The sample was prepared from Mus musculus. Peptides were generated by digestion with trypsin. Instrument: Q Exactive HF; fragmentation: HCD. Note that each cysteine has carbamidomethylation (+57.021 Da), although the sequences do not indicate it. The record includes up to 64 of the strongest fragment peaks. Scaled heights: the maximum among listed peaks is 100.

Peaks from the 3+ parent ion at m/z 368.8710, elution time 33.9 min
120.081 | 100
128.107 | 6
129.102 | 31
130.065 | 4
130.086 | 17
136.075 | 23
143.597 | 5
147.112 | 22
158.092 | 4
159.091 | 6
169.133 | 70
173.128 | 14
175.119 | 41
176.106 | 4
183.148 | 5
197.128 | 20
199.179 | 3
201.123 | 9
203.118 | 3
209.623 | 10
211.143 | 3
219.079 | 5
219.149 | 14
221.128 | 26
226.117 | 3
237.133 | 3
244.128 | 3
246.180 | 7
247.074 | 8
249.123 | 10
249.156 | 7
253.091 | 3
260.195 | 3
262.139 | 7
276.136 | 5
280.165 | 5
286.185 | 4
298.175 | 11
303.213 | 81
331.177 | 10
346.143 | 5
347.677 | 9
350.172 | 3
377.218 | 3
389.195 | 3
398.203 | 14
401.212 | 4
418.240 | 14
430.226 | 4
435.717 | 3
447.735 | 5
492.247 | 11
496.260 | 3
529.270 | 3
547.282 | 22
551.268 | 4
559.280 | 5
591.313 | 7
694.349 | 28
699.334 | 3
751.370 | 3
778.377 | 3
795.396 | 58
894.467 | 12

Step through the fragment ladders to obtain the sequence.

The precursor's neutral mass is 1103.591 Da, given m/z 368.8710 and charge 3+.

From a start of water plus a proton (19.018), the y ions read from the C-terminal end:
y1 175.119: +156.101 = R
y2 303.213: +128.094 = K
y3 418.240: +115.027 = D
y4 547.282: +129.042 = E
y5 694.349: +147.067 = F
y6 795.396: +101.047 = T
y7 894.467: +99.071 = V
How far from the last y ion to MH+? 210.13 = possibly L/I + P

So far the sequence reads [210.13 Da]VTFEDKR, with masses in place of the unread parts.

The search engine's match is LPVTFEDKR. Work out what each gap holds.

Gap 210.13 -> LP (210.137)
Whole peptide: calculated 1103.598 Da, measured 1103.591.

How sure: very strong
Ion assignments:
175.119 y1
303.213 y2
418.240 y3
209.623 y3^2+
547.282 y4
694.349 y5
347.677 y5^2+
795.396 y6
398.203 y6^2+
894.467 y7
447.735 y7^2+
496.260 y8^2+
331.177 y8^3+
211.143 b2
158.092 y1-17
286.185 y2-17
143.597 y2-17^2+
401.212 y3-17
529.270 y4-18
778.377 y6-17
389.195 y6-18^2+
183.148 a2
169.133 internal PV-28
173.128 internal VT-28
197.128 internal PV
201.123 internal VT
221.128 internal TF-28
244.128 internal DK
249.123 internal TF
280.165 internal PVT-18
298.175 internal PVT
120.081 immonium F